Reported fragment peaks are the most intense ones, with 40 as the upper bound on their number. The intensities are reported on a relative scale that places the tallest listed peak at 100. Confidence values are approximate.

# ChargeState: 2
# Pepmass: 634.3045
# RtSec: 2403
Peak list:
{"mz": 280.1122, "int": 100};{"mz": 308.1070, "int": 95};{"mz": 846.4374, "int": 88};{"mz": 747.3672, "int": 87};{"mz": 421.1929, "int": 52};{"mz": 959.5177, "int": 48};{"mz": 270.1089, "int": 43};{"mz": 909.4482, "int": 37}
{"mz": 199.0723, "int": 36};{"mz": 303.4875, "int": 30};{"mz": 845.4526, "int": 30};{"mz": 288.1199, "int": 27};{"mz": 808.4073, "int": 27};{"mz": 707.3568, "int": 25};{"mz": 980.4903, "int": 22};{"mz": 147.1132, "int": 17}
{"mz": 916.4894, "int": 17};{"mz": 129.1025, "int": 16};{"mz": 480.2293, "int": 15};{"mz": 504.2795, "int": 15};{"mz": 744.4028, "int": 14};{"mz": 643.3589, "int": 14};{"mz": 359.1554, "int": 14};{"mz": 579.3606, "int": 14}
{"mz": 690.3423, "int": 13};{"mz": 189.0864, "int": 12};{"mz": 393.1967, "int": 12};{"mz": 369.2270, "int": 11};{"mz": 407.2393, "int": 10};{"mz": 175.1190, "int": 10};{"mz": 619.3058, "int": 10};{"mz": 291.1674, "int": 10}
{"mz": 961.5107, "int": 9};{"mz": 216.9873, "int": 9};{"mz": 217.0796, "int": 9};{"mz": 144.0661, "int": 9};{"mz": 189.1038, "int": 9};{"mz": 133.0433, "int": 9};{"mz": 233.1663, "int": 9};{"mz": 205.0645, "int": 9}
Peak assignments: 147.1132 = y1 +K; 480.2293 = y3 +M(ox)W; 707.3568 = y6 +GGI; 808.4073 = y7 +T; 909.4482 = y8 +T; 980.4903 = y9 +A; 217.0796 = b2 +DT; 288.1199 = b3 +A; 359.1554 = b4 +A; 129.1025 = y1-H2O; 643.3589 = y6-CH4SO; 744.4028 = y7-CH4SO; 845.4526 = y8-CH4SO; 916.4894 = y9-CH4SO; 199.0723 = b2-H2O; 270.1089 = b3-H2O; 189.0864 = a2
Peptide matches:
1. DTAATTGGIM(ox)WK - high, 99%
Modifications: oxidation on M10 | Elemental formula: C54H86N14O19S | Theoretical neutral mass: 1266.5914 Da | Precursor error: +2.4 ppm | Intensity explained: 36% | Bond coverage: 7 of 11 | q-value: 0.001 | Protein match: V-type proton ATPase subunit S1 (VhaAC45, Q7JR49) | Position in protein: 186-197 | Precursor neutral mass: 1266.594 Da

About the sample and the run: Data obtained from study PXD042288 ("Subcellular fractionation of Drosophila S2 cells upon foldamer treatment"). The sample material stems from Drosophila melanogaster. Conditions of this sample: material: cultured cells; medium: Schneider's Drosophila medium; time: 48 h. The proteins underwent trypsin digestion. Precursors were fragmented using HCD; instrument: Q Exactive HF.